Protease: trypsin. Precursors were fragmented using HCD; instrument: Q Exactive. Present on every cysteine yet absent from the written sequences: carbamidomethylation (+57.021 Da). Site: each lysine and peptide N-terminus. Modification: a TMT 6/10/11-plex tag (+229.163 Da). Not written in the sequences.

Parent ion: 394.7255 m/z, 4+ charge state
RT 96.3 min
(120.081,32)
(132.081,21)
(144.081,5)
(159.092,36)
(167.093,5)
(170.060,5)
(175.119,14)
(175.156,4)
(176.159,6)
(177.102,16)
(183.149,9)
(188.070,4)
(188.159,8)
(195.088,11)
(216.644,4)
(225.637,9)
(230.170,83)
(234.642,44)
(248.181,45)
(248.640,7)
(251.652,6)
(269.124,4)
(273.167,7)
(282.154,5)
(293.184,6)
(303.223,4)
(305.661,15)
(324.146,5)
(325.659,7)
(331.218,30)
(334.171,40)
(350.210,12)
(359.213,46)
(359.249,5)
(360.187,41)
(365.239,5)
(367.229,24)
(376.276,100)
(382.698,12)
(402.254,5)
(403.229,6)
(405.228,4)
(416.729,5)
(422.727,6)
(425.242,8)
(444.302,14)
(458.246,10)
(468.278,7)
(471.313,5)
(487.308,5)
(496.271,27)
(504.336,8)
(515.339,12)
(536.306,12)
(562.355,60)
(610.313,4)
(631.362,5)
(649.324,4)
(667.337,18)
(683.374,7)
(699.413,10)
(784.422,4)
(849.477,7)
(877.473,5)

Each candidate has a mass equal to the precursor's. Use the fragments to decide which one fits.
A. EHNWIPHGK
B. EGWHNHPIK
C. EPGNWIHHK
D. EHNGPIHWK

D

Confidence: confident
Fragment matches: 159.09: Imm-W; 230.17: tag ion; 248.64: b2^2+; 269.12: int. NGP; 273.17: y2-NH3^2+; 305.66: b3^2+; 324.15: int. HW; 325.66: b4-NH3^2+; 331.22: a1; 334.17: b4^2+; 350.21: y3^2+; 359.21: b1; 359.25: y1-NH3; 376.28: y1; 382.70: b5^2+; 468.28: a2; 496.27: b2; 562.36: y2; 610.31: b3; 649.32: b4-H2O; 667.34: b4; 699.41: y3; 849.48: a6; 877.47: b6